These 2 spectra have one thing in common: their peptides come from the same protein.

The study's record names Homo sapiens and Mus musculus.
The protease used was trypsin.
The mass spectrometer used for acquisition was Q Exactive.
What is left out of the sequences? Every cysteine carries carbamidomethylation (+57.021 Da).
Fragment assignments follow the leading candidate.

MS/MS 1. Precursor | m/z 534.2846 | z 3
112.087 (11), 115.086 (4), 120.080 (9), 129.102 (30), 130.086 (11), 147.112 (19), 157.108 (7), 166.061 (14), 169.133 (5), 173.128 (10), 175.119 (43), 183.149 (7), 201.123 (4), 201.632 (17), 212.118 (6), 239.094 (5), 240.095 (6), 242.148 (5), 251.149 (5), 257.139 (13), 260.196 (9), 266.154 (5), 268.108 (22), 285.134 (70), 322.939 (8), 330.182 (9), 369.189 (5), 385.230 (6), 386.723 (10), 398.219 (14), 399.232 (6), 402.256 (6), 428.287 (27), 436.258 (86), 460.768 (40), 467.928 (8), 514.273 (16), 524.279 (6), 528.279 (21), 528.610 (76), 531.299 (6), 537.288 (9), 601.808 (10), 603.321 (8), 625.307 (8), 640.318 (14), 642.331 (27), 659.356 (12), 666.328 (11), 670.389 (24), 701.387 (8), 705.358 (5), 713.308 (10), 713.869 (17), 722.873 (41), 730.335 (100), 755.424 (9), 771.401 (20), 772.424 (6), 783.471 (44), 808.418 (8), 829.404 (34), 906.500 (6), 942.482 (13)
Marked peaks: 112.087: imm R-NH3, 157.108: y(1)-H2O, 175.119: y(1), 201.632: y(3) 2+, 242.148: int. LQ, 266.154: y(4) 2+, 330.182: y(5) 2+, 385.230: y(3)-NH3, 386.723: y(6) 2+, 399.232: b(3), 402.256: y(3), 436.258: y(7) 2+, 514.273: y(4)-NH3, 528.279: b(4), 528.610: precursor-NH3 3+, 531.299: y(4), 537.288: y(9) 2+, 601.808: y(10) 2+, 642.331: y(5)-NH3, 659.356: y(5), 666.328: y(11) 2+, 705.358: b(12)-NH3 2+, 713.308: b(6)-NH3, 713.869: b(12) 2+, 722.873: y(12) 2+, 730.335: b(6), 829.404: b(7), 942.482: b(8)
Peptide: RLEESDVLQEARR
Conf.: 99%

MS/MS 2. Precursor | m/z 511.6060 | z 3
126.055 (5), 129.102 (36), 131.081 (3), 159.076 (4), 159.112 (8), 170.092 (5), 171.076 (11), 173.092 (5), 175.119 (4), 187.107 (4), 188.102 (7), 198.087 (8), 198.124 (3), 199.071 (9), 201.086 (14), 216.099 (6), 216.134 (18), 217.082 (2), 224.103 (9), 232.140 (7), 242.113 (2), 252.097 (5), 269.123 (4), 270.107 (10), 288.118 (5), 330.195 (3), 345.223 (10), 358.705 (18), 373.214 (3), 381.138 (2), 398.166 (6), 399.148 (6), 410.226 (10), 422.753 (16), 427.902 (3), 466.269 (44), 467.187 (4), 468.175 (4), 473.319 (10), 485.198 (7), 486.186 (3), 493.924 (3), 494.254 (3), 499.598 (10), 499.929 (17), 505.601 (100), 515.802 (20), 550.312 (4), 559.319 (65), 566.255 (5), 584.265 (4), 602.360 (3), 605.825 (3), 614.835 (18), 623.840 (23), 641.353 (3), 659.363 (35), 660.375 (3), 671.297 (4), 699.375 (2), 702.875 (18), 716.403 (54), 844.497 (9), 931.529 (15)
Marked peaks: 131.081: int. SA-CO, 159.076: int. SA, 159.112: int. SV-CO, 173.092: int. AE-CO, 175.119: y(1), 187.107: int. SV, 188.102: a(2), 198.087: b(2)-H2O, 198.124: int. SK-H2O, 199.071: b(2)-NH3, 201.086: int. AE, 216.099: b(2), 216.134: int. SK, 217.082: int. ES, 232.140: y(2), 269.123: b(3)-H2O, 270.107: b(3)-NH3, 288.118: int. SAE, 330.195: y(6) 2+, 345.223: y(3), 358.705: y(7) 2+, 398.166: b(4)-H2O, 399.148: b(4)-NH3, 422.753: y(8) 2+, 466.269: y(9) 2+, 473.319: y(4), 485.198: b(5)-H2O, 486.186: b(5)-NH3, 505.601: precursor-H2O 3+, 515.802: y(10) 2+, 550.312: y(11)-H2O 2+, 559.319: y(11) 2+, 584.265: b(6)-H2O, 602.360: y(5), 614.835: y(12)-H2O 2+, 623.840: y(12) 2+, 659.363: y(13) 2+, 671.297: b(7)-H2O, 699.375: y(7)-NH3, 702.875: y(14) 2+, 716.403: y(7), 844.497: y(8), 931.529: y(9)
Peptide: QSAESVSKGGEKLGR
Conf.: 99%

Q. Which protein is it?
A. Mitochondrial import inner membrane translocase subunit TIM44 (TIMM44, O43615, Homo sapiens).

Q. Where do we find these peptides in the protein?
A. RLEESDVLQEARR (90-102), QSAESVSKGGEKLGR (158-172).

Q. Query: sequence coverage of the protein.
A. 6% coverage, from 28 of 452 residues.